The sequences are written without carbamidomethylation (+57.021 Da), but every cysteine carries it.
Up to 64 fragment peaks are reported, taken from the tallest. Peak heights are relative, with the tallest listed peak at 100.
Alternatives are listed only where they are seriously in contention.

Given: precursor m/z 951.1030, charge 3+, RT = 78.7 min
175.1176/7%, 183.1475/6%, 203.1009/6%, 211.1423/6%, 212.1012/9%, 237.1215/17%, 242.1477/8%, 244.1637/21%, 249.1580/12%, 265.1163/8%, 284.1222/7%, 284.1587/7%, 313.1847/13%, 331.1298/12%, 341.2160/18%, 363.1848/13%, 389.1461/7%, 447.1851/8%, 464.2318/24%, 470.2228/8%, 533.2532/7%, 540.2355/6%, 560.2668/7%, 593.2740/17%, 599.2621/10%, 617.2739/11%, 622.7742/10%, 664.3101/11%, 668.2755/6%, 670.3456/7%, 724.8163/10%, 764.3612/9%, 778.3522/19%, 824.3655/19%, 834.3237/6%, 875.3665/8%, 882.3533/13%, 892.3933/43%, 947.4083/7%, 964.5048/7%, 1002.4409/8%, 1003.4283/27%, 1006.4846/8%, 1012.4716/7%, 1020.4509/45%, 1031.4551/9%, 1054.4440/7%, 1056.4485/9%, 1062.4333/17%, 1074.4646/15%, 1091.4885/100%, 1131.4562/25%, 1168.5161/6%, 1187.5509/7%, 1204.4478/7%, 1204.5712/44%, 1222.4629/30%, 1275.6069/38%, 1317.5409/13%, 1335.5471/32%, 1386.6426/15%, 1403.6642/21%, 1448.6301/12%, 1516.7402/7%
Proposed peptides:
#1 TEGSLEGCLDCLLQALAQNNAETSEK [99%]
Theoretical neutral mass: 2850.3012 Da
Matched intensity: 68%
Bonds covered: 17 of 25
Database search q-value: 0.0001
Neutral mass: 2850.287 Da
Residues whose order the peaks leave open: T1-E6, G7-C8, S24-K26
Explained peaks: 203.1009 [a2]; 242.1477 [internal-LQ]; 313.1847 [internal-LQA]; 363.1848 [y3]; 389.1461 [internal-CLD]; 464.2318 [y4]; 470.2228 [b5-H2O]; 593.2740 [y5]; 599.2621 [b6-H2O]; 617.2739 [b6]; 664.3101 [y6]; 778.3522 [y7]; 834.3237 [b8]; 875.3665 [y8-NH3]; 892.3933 [y8]; 947.4083 [b9]; 1002.4409 [y9-H2O]; 1003.4283 [y9-NH3]; 1020.4509 [y9]; 1062.4333 [b10]; 1074.4646 [y10-NH3]; 1091.4885 [y10]; 1187.5509 [y11-NH3]; 1204.4478 [b11-H2O]; 1204.5712 [y11]; 1222.4629 [b11]; 1275.6069 [y12]; 1317.5409 [b12-H2O]; 1335.5471 [b12]; 1386.6426 [y13-NH3]; 1403.6642 [y13]; 1448.6301 [b13]; 1516.7402 [y14]

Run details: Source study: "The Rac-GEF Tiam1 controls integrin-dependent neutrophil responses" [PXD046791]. Sample source (organism): Mus musculus. Sample details: material: neutrophils; treatment: fMLP; bait GST-Rac1-G15A; extract: GST-Rac1-G15A pull-down, high-pH reversed-phase fractions. Protease used: trypsin. The instrument in this experiment was Orbitrap Fusion Lumos; ions were fragmented by HCD.